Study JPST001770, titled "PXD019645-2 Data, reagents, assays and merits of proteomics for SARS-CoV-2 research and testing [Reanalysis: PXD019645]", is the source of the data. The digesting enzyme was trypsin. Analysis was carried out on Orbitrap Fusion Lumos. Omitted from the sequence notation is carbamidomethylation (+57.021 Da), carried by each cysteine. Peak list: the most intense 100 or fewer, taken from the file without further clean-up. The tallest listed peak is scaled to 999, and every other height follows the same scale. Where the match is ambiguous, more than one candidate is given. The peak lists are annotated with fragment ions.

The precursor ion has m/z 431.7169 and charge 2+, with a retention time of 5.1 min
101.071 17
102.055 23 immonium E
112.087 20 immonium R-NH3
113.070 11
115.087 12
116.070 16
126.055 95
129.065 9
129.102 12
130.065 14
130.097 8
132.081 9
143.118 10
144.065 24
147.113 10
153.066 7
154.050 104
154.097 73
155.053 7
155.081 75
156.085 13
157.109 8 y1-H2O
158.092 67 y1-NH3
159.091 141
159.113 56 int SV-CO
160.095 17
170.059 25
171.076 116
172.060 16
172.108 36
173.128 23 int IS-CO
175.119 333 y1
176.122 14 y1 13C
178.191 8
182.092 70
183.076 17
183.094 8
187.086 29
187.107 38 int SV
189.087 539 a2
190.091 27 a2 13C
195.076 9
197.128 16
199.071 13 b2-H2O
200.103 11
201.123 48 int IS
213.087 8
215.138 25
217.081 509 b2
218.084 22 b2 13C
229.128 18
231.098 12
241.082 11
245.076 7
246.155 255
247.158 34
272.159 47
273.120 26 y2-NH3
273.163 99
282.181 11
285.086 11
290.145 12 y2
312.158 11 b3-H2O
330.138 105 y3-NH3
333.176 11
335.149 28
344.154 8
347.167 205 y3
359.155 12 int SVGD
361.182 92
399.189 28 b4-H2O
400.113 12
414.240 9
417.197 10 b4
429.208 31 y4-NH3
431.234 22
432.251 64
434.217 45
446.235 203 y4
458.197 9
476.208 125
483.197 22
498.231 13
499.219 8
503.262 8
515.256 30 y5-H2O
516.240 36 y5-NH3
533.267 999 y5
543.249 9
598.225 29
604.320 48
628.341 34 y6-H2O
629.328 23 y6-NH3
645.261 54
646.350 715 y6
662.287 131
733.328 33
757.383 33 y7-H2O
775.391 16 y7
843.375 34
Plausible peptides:
#1 SEISVGDR (confidence 99%)
Elemental formula: C34H59N11O15
Theoretical neutral mass: 861.4192 Da
Precursor mass error: +0.0 ppm
Share of listed intensity explained: 64%
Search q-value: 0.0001